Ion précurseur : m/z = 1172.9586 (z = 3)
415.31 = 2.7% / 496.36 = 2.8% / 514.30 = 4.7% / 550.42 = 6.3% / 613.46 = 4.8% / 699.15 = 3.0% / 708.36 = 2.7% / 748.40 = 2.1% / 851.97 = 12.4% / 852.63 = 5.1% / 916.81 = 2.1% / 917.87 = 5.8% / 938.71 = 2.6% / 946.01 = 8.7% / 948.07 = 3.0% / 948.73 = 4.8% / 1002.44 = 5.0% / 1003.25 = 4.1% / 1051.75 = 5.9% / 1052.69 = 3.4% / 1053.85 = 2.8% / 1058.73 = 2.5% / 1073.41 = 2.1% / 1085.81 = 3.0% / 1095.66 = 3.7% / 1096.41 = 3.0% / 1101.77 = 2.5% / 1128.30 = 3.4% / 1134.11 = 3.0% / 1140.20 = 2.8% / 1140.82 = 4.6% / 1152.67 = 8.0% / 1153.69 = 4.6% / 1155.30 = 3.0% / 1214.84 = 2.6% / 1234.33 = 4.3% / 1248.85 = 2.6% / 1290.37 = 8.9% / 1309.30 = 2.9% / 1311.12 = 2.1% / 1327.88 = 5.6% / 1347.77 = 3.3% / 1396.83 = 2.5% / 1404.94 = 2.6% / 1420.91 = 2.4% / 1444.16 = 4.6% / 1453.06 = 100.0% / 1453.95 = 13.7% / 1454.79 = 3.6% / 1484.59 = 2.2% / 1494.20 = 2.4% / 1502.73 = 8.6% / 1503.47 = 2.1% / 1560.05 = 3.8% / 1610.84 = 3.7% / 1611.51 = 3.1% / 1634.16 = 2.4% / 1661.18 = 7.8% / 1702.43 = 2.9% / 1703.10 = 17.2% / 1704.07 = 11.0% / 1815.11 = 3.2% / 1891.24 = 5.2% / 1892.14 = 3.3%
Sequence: VPTTDVPLDLYLSVLGMPGQTAYHGLLDIGQPK[Label:13C(6)15N(2)] (confident, 99%)
Intensity explained: 68%
Bond coverage: 17 of 32
Taxon: Staphylococcus aureus
Annotated peaks:
415.31 = 2.7% ? / 496.36 = 2.8% b5-H2O / 514.30 = 4.7% b5 / 550.42 = 6.3% y5 / 613.46 = 4.8% b6 / 699.15 = 3.0% ? / 708.36 = 2.7% ? / 748.40 = 2.1% ? / 851.97 = 12.4% y16++ / 852.63 = 5.1% ? / 916.81 = 2.1% ? / 917.87 = 5.8% y17++ / 938.71 = 2.6% b9 / 946.01 = 8.7% y18++ / 948.07 = 3.0% ? / 948.73 = 4.8% y9 / 1002.44 = 5.0% ? / 1003.25 = 4.1% ? / 1051.75 = 5.9% b10 / 1052.69 = 3.4% b10 isotope / 1053.85 = 2.8% ? / 1058.73 = 2.5% ? / 1073.41 = 2.1% ? / 1085.81 = 3.0% y10 / 1095.66 = 3.7% y21++ / 1096.41 = 3.0% ? / 1101.77 = 2.5% ? / 1128.30 = 3.4% ? / 1134.11 = 3.0% ? / 1140.20 = 2.8% ? / 1140.82 = 4.6% ? / 1152.67 = 8.0% ? / 1153.69 = 4.6% ? / 1155.30 = 3.0% ? / 1214.84 = 2.6% b11 / 1234.33 = 4.3% ? / 1248.85 = 2.6% y11 / 1290.37 = 8.9% y24++ / 1309.30 = 2.9% ? / 1311.12 = 2.1% ? / 1327.88 = 5.6% b12 / 1347.77 = 3.3% y25++ / 1396.83 = 2.5% b13-H2O / 1404.94 = 2.6% ? / 1420.91 = 2.4% y13 / 1444.16 = 4.6% ? / 1453.06 = 100.0% y27++ / 1453.95 = 13.7% ? / 1454.79 = 3.6% ? / 1484.59 = 2.2% b28++ / 1494.20 = 2.4% ? / 1502.73 = 8.6% y28++ / 1503.47 = 2.1% ? / 1560.05 = 3.8% y29++ / 1610.84 = 3.7% ? / 1611.51 = 3.1% ? / 1634.16 = 2.4% ? / 1661.18 = 7.8% y31++ / 1702.43 = 2.9% ? / 1703.10 = 17.2% y16 / 1704.07 = 11.0% y16 isotope / 1815.11 = 3.2% b17 / 1891.24 = 5.2% y18 / 1892.14 = 3.3% y18 isotope

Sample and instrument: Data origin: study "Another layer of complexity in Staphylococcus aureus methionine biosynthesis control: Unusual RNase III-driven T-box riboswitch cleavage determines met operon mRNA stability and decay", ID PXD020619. The biological source of the sample is Staphylococcus aureus subsp. aureus str. Newman. Protein digestion was performed with trypsin. The technique used to fragment the peptides was CID. Expect fragment mass errors of up to 0.5 m/z.